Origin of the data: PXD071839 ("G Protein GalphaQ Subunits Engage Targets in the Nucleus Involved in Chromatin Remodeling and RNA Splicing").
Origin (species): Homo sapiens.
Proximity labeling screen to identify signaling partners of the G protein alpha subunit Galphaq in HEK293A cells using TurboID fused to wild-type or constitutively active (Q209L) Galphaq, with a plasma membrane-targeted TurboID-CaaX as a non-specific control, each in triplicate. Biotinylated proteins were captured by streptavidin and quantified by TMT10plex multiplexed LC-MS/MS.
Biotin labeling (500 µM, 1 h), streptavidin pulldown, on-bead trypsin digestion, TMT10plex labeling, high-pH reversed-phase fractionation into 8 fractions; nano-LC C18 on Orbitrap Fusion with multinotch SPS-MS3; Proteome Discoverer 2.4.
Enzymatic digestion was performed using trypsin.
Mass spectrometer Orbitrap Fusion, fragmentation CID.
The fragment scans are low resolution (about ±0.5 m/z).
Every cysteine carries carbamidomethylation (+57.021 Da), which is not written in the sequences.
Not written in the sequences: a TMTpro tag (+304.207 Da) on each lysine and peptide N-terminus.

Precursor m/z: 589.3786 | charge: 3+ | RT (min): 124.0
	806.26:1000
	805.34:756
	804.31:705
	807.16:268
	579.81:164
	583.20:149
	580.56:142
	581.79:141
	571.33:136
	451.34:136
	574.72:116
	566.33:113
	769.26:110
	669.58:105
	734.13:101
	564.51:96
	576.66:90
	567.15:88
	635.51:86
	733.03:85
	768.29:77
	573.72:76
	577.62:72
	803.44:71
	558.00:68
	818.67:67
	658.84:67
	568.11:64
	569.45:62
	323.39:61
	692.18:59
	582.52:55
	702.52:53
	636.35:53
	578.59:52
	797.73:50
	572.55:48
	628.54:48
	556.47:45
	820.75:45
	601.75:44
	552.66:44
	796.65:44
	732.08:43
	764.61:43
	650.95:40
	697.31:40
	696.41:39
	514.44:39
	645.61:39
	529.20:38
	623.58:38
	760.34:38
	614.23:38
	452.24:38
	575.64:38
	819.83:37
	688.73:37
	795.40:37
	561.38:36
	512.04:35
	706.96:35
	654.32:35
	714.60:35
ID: IARPFIEALK
Match probability: 90%
Calculated monoisotopic mass: 1765.1111 Da | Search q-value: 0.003 | From protein: E1A-binding protein p400 (EP400, Q96L91) | Protein's organism: Homo sapiens | Observed mass: 1765.114 Da
Peak labels:
- 451.34: y1
- 564.51: y2
- 635.51: y3
- 764.61: y4
- 645.61: b3
- 566.33: b7^2
- 452.24: y1+i